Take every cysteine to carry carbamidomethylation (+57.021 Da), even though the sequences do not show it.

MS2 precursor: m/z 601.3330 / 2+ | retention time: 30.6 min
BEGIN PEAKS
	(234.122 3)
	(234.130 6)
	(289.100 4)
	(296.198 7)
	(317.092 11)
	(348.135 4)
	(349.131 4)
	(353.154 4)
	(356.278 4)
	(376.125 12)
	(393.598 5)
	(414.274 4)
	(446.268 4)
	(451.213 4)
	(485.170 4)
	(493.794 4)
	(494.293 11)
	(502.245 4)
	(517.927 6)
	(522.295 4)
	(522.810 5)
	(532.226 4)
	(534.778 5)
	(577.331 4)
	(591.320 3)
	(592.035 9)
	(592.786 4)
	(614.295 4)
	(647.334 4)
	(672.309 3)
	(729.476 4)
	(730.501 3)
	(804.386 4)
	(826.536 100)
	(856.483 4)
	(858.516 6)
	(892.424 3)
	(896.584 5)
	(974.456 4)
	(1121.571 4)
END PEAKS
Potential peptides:
- SAGCPVVVALTK (confidence 90%)
Chemical formula: C52H92N14O16S
Calculated mass: 1200.6536 Da
Intensity explained: 44%
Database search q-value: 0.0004
Organism: Chlamydomonas reinhardtii
Order not shown by the fragments: S1-A2, V6-K12
Assigned peaks: 729.476 y7 | 826.536 y8 | 493.794 y9²⁺ | 522.295 y10²⁺ | 376.125 b4 | 414.274 y4-H2O

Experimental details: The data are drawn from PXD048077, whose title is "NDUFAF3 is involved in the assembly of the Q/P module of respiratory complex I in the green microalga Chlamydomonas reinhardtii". The sample was sourced from Chlamydomonas reinhardtii. Experimental condition: material: purified mitochondria; extract: immunoprecipitation eluate. Digestion enzyme: trypsin. Spectra were acquired on Q Exactive.